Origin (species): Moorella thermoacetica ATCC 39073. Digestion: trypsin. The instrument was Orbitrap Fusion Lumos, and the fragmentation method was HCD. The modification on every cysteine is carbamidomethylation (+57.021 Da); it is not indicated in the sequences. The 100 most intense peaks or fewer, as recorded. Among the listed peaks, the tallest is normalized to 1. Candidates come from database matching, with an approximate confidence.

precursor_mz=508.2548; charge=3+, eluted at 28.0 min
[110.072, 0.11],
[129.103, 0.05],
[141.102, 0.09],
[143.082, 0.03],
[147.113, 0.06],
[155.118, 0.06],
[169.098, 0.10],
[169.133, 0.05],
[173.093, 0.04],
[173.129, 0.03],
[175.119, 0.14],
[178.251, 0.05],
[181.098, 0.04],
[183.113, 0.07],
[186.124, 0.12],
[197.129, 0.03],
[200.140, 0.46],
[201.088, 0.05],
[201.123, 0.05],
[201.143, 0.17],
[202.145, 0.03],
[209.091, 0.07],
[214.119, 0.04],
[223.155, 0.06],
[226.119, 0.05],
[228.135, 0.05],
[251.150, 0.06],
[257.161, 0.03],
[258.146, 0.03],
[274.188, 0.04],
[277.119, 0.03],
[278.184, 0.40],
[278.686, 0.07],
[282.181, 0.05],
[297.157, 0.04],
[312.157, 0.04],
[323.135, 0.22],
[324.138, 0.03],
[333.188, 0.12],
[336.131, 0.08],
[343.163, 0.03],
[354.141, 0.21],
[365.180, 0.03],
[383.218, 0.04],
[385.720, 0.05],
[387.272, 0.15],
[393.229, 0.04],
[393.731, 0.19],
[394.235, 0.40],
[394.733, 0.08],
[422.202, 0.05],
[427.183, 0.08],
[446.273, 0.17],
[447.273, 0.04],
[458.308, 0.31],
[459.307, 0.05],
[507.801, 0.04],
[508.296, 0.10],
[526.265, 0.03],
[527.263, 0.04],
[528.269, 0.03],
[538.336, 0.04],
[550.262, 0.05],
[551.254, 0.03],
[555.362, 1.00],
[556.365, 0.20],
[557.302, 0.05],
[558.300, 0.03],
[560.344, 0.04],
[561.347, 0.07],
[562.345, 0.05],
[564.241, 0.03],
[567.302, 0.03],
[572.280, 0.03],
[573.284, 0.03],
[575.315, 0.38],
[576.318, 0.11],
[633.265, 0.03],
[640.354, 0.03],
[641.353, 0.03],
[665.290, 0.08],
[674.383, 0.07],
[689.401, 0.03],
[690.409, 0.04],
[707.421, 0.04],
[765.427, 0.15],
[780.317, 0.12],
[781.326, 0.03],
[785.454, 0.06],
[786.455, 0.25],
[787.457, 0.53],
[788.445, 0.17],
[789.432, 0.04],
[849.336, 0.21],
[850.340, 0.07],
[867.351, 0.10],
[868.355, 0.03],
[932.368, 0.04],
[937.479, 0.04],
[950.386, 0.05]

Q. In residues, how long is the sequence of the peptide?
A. The peptide has 14 residues.

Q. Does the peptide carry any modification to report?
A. No modifications to list.

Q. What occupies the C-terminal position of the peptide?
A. Arginine [R].

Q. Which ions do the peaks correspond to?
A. 110.07 is H immonium; 175.12 is y1; 257.16 is y2-NH3; 274.19 is y2; 278.18 is y5(2+); 278.69 is y5(2+)+i; 282.18 is internal PAL; 312.16 is internal PVD; 336.13 is b3-H2O; 354.14 is b3; 387.27 is y3; 427.18 is internal PVDD; 458.31 is y4; 459.31 is y4+i; 538.34 is y5-NH3; 550.26 is b5; 555.36 is y5; 556.37 is y5+i; 665.29 is b6; 780.32 is b7; 781.33 is b7+i; 849.34 is b8-H2O; 850.34 is b8-H2O+i; 867.35 is b8; 868.36 is b8+i; 950.39 is b9-H2O

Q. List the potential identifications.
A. SEHPVDDSTPALVR, 0.99

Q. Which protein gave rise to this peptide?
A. NAD(P)-dependent iron-only hydrogenase catalytic subunit (Moth_1717, Q2RHS0), residues 130 to 143 (shared; other genes: 1).